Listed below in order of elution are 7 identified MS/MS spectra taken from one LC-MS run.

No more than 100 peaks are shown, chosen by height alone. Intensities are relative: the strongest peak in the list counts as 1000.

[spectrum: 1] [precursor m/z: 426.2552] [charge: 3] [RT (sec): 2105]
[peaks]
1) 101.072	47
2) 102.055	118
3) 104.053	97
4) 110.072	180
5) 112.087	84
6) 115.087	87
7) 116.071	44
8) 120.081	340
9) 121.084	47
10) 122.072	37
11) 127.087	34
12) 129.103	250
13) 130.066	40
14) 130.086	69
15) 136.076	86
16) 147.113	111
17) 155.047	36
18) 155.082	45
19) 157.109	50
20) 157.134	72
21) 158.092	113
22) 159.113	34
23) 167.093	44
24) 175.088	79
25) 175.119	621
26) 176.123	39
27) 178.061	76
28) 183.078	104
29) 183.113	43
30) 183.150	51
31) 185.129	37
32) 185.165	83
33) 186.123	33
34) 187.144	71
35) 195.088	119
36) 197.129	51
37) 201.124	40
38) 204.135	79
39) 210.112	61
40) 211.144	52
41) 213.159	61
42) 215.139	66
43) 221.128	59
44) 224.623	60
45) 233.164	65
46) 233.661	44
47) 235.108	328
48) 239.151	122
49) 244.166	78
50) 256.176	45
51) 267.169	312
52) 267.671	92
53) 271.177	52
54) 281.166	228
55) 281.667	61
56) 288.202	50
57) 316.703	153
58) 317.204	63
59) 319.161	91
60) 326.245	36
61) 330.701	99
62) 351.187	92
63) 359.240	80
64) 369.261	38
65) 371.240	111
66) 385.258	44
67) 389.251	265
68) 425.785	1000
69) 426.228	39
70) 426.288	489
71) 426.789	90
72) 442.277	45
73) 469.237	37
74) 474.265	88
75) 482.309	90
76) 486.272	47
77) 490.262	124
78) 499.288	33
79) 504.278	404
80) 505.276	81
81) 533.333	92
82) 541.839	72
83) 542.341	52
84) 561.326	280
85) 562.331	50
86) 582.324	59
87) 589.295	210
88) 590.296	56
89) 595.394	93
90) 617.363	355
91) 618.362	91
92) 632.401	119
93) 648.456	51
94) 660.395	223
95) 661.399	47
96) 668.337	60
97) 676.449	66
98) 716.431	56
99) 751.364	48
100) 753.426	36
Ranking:
1. GHRPLVLDTLR - 99%
Modified residues: none
Molecular formula: C56H97N19O15
Species: Myxococcus xanthus
Residues the ladder does not order: G1-H2
Labelled peaks: imm. H (110.072), imm. R-NH3 (112.087), y1-H2O (157.109), y1-NH3 (158.092), a2 (167.093), y1 (175.119), y1 iso1 (176.123), y3-H2O^2 (186.123), b2 (195.088), b4^2 (224.623), y2-NH3 (271.177), b5^2 (281.166), b5^2 iso1 (281.667), y2 (288.202), int(LVL) (326.245), b6^2 (330.701), b3 (351.187), y3-H2O (371.240), y3 (389.251), y4-H2O (486.272), y4 (504.278), a5 (533.333), y9^2 (541.839), y9^2 iso1 (542.341), b5 (561.326), b5 iso1 (562.331), y5 (617.363), y5 iso1 (618.362), a6 (632.401), b6 (660.395), b6 iso1 (661.399), y6 (716.431)

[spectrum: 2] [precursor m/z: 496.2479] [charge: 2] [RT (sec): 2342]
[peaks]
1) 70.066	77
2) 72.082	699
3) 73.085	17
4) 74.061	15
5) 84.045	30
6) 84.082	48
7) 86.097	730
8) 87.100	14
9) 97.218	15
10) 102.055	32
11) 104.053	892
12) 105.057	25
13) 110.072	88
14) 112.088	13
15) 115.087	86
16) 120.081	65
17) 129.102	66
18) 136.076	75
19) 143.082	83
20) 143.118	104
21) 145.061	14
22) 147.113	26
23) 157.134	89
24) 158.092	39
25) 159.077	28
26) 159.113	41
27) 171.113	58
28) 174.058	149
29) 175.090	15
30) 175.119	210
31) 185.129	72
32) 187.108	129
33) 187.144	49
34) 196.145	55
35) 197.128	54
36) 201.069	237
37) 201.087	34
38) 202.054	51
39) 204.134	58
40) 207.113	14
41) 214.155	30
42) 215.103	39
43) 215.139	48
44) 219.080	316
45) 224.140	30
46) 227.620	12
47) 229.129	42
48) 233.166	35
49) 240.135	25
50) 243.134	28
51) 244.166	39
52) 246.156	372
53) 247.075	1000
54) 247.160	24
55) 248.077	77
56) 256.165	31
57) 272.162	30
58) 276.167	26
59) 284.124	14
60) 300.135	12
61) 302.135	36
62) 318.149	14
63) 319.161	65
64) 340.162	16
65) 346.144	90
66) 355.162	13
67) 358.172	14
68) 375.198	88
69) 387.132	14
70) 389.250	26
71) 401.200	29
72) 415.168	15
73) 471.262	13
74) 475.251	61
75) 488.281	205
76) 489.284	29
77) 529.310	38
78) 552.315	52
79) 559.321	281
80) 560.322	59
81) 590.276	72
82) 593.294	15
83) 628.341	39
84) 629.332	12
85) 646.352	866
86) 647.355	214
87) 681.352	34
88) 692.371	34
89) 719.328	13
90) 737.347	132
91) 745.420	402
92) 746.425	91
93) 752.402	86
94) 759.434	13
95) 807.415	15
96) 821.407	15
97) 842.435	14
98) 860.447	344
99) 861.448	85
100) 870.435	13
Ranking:
1. MDVSALEAR - 99%
Modified residues: none
Molecular formula: C40H70N12O15S
Species: Myxococcus xanthus
Residues the ladder does not order: none
Labelled peaks: imm. V (72.082), imm. V iso1 (73.085), imm. E-H2O (84.045), imm. L/I (86.097), imm. L/I iso1 (87.100), imm. E (102.055), imm. M (104.053), imm. M iso1 (105.057), imm. R-NH3 (112.088), int(AL-CO) (157.134), y1-NH3 (158.092), int(SA) (159.077), int(VS-CO) (159.113), y1 (175.119), int(AL) (185.129), int(VS) (187.108), int(EA) (201.087), int(DV) (215.103), int(LE-CO) (215.139), a2 (219.080), y2-NH3 (229.129), int(LE) (243.134), y2 (246.156), b2 (247.075), y2 iso1 (247.160), b2 iso1 (248.077), int(SAL) (272.162), int(DVS-H2O) (284.124), int(DVS) (302.135), a3 (318.149), b3 (346.144), y3-NH3 (358.172), y3 (375.198), int(SALE) (401.200), b4-H2O (415.168), y4 (488.281), y4 iso1 (489.284), y5 (559.321), y5 iso1 (560.322), y6-H2O (628.341), y6 (646.352), y6 iso1 (647.355), y7 (745.420), y7 iso1 (746.425), y8-H2O (842.435), y8 (860.447), y8 iso1 (861.448)

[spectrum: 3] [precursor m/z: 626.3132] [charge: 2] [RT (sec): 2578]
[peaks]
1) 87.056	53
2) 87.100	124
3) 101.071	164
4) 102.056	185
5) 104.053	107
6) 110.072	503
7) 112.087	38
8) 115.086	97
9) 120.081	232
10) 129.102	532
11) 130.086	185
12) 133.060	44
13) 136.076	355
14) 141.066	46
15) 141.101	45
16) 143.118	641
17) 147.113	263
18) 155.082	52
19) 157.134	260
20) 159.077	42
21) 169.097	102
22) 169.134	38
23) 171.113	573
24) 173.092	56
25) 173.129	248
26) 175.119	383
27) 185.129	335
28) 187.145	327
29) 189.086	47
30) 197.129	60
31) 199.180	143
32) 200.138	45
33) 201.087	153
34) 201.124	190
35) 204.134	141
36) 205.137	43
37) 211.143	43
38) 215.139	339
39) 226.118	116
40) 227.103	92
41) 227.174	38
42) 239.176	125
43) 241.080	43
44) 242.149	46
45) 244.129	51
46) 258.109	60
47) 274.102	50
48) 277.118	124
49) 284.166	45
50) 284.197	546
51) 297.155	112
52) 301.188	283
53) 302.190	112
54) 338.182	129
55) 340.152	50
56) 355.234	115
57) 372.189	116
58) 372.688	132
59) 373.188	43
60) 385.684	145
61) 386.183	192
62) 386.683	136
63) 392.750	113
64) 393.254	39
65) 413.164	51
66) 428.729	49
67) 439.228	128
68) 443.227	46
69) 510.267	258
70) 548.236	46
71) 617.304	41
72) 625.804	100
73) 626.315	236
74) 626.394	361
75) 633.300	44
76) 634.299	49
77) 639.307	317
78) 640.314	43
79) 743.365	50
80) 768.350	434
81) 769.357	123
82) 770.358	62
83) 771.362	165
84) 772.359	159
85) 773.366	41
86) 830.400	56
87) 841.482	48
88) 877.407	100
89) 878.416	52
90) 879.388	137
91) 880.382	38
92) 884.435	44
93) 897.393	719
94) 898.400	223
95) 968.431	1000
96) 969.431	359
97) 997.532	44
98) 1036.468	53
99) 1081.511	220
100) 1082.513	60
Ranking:
1. GLLAEEEATYR - 99%
Modified residues: none
Molecular formula: C54H86N14O20
Species: Myxococcus xanthus
Residues the ladder does not order: G1-L2
Labelled peaks: imm. E (102.056), imm. R-NH3 (112.087), imm. Y (136.076), a2 (143.118), int(AT-H2O) (155.082), int(LA-CO) (157.134), b2 (171.113), int(AT) (173.092), y1 (175.119), int(LA) (185.129), int(LL-CO) (199.180), int(AE) (201.087), int(LL) (227.174), b3 (284.197), y2 (338.182), b4 (355.234), y3 (439.228), y4 (510.267), prec-H2O^2 (617.304), prec^2 (626.315), y5 (639.307), y5 iso1 (640.314), y6 (768.350), y6 iso1 (769.357), y6 iso2 (770.358), y7-H2O (879.388), y7 (897.393), y7 iso1 (898.400), y8 (968.431), y8 iso1 (969.431), y9 (1081.511), y9 iso1 (1082.513)

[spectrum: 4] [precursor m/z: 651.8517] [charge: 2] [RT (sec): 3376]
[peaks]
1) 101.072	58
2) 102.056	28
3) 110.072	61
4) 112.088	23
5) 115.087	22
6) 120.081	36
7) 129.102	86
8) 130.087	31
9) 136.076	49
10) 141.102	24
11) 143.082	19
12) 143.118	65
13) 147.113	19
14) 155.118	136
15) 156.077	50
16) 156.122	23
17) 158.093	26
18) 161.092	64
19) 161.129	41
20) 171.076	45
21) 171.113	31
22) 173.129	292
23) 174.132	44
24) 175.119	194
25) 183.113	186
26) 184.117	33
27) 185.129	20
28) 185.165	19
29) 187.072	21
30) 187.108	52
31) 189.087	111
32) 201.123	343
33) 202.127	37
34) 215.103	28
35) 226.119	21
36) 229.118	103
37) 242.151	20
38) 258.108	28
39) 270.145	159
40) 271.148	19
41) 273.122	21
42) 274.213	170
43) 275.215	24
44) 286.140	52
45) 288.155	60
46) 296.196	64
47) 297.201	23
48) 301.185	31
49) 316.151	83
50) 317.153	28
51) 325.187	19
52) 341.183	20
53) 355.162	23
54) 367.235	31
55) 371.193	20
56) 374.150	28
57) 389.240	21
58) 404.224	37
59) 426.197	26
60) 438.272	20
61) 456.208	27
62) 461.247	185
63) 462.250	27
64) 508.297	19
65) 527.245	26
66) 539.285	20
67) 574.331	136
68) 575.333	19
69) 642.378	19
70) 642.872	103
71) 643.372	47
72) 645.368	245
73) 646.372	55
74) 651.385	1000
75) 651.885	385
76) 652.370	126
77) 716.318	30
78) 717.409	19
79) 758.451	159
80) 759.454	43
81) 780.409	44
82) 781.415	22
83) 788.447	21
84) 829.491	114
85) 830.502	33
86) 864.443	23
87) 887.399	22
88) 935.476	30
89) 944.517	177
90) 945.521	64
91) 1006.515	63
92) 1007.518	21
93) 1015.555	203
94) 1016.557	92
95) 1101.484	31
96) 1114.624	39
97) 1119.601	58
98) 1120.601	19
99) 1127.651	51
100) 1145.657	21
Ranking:
1. TSVADALALGGATR - 99%
Modified residues: none
Molecular formula: C54H95N17O20
Species: Myxococcus xanthus
Residues the ladder does not order: T1-S2, G11-T13
Labelled peaks: imm. R-NH3 (112.088), y1-NH3 (158.093), a2 (161.092), b2-H2O (171.076), y1 (175.119), b2 (189.087), int(ALG) (242.151), int(ADA) (258.108), b3-H2O (270.145), b3-H2O iso1 (271.148), int(VAD) (286.140), b3 (288.155), b4-H2O (341.183), int(ADAL) (371.193), y4 (404.224), b5-H2O (456.208), y5 (461.247), y5 iso1 (462.250), b6-H2O (527.245), y6 (574.331), y6 iso1 (575.333), y7 (645.368), y7 iso1 (646.372), y8 (758.451), y8 iso1 (759.454), y9 (829.491), y10 (944.517), y10 iso1 (945.521), y11 (1015.555), y11 iso1 (1016.557), y12 (1114.624)

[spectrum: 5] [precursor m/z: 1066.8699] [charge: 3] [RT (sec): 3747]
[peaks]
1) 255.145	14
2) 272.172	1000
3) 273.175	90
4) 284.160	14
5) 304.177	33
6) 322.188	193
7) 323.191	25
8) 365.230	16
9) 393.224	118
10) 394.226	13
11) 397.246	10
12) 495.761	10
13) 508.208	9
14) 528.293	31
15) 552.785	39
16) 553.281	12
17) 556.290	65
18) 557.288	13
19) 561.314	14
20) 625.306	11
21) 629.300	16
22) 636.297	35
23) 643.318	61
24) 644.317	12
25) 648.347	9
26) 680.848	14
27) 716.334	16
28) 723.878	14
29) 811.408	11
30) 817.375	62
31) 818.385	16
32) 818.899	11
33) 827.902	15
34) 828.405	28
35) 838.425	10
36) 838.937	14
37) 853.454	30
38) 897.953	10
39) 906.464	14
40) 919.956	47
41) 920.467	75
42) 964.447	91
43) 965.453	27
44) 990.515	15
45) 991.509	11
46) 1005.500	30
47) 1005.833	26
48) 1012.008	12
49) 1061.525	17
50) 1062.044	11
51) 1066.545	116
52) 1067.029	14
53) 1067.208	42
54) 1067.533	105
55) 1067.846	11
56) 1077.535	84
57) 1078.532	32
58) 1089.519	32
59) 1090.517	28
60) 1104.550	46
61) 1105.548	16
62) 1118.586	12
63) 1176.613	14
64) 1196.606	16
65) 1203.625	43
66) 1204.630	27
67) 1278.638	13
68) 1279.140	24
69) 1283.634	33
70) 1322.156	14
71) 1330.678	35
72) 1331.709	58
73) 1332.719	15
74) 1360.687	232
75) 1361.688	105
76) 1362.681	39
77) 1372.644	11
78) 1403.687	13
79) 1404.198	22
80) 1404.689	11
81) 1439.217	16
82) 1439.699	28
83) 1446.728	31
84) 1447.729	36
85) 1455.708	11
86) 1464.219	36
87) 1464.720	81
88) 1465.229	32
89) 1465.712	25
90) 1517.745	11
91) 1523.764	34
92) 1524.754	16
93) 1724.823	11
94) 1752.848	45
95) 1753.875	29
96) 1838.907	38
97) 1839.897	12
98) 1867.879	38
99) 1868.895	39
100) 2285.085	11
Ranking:
1. ALHAYSPLHNVKDGTAYPSVLFTSGANDPR - 99%
Modified residues: none
Molecular formula: C143H216N40O44
Species: Myxococcus xanthus
Residues the ladder does not order: A1-L2, P7-L8, G14-A16, P18-S19, G25-D28, P29-R30
Labelled peaks: y2-NH3 (255.145), y2 (272.172), y2 iso1 (273.175), int(PSV) (284.160), b3-H2O (304.177), b3 (322.188), b3 iso1 (323.191), a4 (365.230), b4 (393.224), b4 iso1 (394.226), int(PSVL) (397.246), b9^2 (495.761), a5 (528.293), b10^2 (552.785), b5 (556.290), b5 iso1 (557.288), int(PLHNV) (561.314), b6-H2O (625.306), y6 (629.300), b6 (643.318), b6 iso1 (644.317), y13^2 (680.848), y7 (716.334), b13^2 (723.878), y8 (817.375), y8 iso1 (818.385), b16^2 (838.425), b8 (853.454), b17^2 (919.956), y9 (964.447), y9 iso1 (965.453), b9 (990.515), y28^3 (1005.500), y28^3 iso1 (1005.833), b19^2 (1012.008), b20^2 (1061.525), y10 (1077.535), y10 iso1 (1078.532), b10 (1104.550), b10 iso1 (1105.548), y11 (1176.613), b11 (1203.625), b11 iso1 (1204.630), y24^2 (1278.638), y24^2 iso1 (1279.140), y25^2 (1322.156), b12 (1331.709), b12 iso1 (1332.719), y13 (1360.687), y13 iso1 (1361.688), y13 iso2 (1362.681), y26^2 (1403.687), y26^2 iso1 (1404.198), y26^2 iso2 (1404.689), y27^2 (1439.217), b13 (1446.728), b13 iso1 (1447.729), b28-NH3^2 (1455.708), b28^2 (1464.219), b28^2 iso1 (1464.720), b28^2 iso2 (1465.229), y14 (1523.764), y17 (1752.848), b17 (1838.907), b17 iso1 (1839.897), y18 (1867.879), y18 iso1 (1868.895)

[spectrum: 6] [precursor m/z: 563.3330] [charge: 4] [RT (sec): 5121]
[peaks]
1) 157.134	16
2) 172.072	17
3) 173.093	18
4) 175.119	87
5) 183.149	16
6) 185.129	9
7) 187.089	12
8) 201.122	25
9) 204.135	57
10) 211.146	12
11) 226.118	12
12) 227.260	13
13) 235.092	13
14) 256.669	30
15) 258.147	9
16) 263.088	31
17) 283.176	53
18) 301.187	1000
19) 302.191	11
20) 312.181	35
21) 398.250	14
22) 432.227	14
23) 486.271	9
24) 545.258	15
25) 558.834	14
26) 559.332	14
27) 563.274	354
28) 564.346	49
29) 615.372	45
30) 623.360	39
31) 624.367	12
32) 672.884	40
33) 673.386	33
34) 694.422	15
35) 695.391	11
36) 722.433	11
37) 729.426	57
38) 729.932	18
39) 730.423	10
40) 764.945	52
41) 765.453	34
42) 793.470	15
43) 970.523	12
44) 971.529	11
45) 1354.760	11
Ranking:
1. LRQPQVALDILERYPVLAR - 90%
Modified residues: none
Molecular formula: C102H172N30O27
Species: Myxococcus xanthus
Residues the ladder does not order: L1-Q3, P4-Q5, L11-A18
Labelled peaks: y1 (175.119), b5^2 (312.181), b3 (398.250), y9^2 (558.834), y9^2 iso1 (559.332), y10^2 (615.372), b5 (623.360), b5 iso1 (624.367), y11^2 (672.884), y11^2 iso1 (673.386), b6 (722.433), y12^2 (729.426), y12^2 iso1 (729.932), y13^2 (764.945), y13^2 iso1 (765.453), b7 (793.470)

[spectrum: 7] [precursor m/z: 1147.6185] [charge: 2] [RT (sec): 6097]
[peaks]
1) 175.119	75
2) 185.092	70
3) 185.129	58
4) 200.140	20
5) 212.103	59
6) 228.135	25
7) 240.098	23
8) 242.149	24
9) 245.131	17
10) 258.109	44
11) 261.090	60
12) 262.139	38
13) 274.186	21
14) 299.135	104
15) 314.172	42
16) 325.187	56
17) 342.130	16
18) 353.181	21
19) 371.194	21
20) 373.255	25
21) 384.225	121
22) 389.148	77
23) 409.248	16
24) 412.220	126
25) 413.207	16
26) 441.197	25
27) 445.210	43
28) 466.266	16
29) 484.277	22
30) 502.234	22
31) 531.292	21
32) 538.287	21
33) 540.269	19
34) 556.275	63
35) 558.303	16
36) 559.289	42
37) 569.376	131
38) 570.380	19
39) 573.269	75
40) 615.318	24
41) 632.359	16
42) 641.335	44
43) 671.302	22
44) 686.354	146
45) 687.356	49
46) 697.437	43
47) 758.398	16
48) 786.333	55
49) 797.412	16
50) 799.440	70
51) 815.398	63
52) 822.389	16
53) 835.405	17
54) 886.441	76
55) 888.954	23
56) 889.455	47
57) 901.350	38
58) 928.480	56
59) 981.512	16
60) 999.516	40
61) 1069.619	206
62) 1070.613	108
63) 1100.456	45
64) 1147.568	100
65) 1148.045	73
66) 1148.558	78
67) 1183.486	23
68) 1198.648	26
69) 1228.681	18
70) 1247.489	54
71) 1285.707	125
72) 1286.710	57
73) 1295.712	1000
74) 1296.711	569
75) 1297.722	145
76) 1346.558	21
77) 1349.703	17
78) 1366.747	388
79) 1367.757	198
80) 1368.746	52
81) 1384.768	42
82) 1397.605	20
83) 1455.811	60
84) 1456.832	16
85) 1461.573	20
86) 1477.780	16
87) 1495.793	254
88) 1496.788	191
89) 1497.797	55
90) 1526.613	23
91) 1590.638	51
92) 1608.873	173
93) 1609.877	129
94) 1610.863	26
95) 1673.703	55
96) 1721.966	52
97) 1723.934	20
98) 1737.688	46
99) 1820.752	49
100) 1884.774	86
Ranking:
1. ALMEQLLEAPEPFQGAPVVVR - 99%
Modified residues: none
Molecular formula: C104H168N26O30S
Species: Myxococcus xanthus
Residues the ladder does not order: A1-L2, M3-E4, P12-Q14, G15-A16, P17-V18
Labelled peaks: y1 (175.119), b2 (185.129), int(EQ-H2O) (240.098), int(QL) (242.149), int(LM) (245.131), int(EQ) (258.109), int(ME) (261.090), y2 (274.186), int(LEA) (314.172), int(GAPV) (325.187), int(EQL-H2O) (353.181), int(EQL) (371.194), y3 (373.255), int(MEQ) (389.148), b4 (445.210), int(EQLL) (484.277), int(LMEQ) (502.234), y5 (569.376), y5 iso1 (570.380), b5 (573.269), b6 (686.354), b6 iso1 (687.356), y7 (697.437), b7 (799.440), b8 (928.480), b9-H2O (981.512), b9 (999.516), y10 (1069.619), y10 iso1 (1070.613), y11 (1198.648), y12 (1295.712), y12 iso1 (1296.711), y12 iso2 (1297.722), y13 (1366.747), y13 iso1 (1367.757), y14-H2O (1477.780), y14 (1495.793), y14 iso1 (1496.788), y14 iso2 (1497.797), y15 (1608.873), y15 iso1 (1609.877), y16 (1721.966)
Another precursor seems to contribute: SPNIFFEDVM[+15.9949]AQDDDFFDK (2+), giving b2 (185.092), y2 (262.139), b3 (299.135), b4 (412.220), y4 (556.275), b5 (559.289), y5 (671.302), y6 (786.333), y9 (1100.456), y10 (1247.489), y11 (1346.558), y14 (1737.688), y15 (1884.774)

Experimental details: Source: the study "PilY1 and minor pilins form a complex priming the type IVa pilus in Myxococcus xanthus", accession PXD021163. organism=Myxococcus xanthus DK 1622. Sample details: strain: DK1622 derivative. Proteins were cut into peptides with trypsin. Which instrument? Q Exactive.